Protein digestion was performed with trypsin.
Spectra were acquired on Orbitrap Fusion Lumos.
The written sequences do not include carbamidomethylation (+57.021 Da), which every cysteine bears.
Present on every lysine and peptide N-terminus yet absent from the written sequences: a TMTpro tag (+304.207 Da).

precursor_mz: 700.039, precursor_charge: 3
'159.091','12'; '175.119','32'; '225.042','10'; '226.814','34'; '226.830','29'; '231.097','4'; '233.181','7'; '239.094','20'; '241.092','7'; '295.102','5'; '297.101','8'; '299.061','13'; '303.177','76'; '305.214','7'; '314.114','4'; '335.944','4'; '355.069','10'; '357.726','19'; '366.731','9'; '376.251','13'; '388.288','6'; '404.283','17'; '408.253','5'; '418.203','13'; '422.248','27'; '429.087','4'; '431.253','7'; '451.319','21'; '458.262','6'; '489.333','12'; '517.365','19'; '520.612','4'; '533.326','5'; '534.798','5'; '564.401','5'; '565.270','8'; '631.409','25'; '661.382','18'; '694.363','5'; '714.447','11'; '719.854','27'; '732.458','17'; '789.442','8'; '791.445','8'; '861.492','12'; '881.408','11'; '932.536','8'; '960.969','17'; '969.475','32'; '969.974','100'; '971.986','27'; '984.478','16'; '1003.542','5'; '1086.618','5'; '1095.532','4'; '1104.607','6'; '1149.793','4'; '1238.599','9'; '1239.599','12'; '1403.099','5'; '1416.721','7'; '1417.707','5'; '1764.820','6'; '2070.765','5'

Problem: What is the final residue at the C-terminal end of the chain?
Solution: Arginine, symbol R.

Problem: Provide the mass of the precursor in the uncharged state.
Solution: By the relation M = (m/z − 1.00728) × 3, M is 2097.095 Da.

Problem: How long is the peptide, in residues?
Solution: 16 residues in total.

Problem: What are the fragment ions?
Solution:
175.119 → y1 +R
303.177 → y2 +Q
418.203 → y3 +N[Deamidated]
565.270 → y4 +F
881.408 → y7 +TSQ
1095.532 → y9 +TL
404.283 → b1 +V
517.365 → b2 +L
631.409 → b3 +N
732.458 → b4 +T
861.492 → b5 +E
932.536 → b6 +A
1104.607 → b8 +AT
714.447 → b4-H2O
1086.618 → b8-H2O
694.363 → precursor-NH3³⁺
305.214 → cleaved tag

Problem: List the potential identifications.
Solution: VLNTEAATLTSQFN[Deamidated]QR, confident, 98%

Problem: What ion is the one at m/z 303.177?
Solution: mz=303.177; ion=y2; description=the last 2 residues (QR), charge 1+